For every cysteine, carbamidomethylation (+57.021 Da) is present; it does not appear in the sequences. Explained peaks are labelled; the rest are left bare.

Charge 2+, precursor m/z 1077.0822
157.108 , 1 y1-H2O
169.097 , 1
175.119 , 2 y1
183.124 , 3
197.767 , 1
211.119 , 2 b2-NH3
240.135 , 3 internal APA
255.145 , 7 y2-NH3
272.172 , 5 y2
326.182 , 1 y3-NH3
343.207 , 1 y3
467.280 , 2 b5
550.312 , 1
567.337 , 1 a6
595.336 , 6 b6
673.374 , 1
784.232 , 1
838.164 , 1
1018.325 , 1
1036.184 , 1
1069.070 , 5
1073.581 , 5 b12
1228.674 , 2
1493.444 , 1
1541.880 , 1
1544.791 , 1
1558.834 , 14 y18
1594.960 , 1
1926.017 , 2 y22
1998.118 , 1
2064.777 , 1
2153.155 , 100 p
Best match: RAPAAQPPAAAAPSAVGSPAAAPR (0.90)
Modifications: none
Elemental formula: C93H153N31O28
Monoisotopic mass: 2152.1501 Da
Precursor error: -0.1 ppm
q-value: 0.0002
Stretches of unproven order: R1-A2, P3-A5, P7-A12, P13-A21

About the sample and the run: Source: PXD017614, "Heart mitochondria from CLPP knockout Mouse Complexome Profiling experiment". In terms of species, the sample is from Mus musculus. Recorded for this sample: material: heart mitochondria; extract: digitonin, BN-PAGE gel slices. Protein digestion was performed with trypsin. The mass spectrometer was Q Exactive. Fragment peaks have been charge-reduced to 1+ wherever their charge could be determined.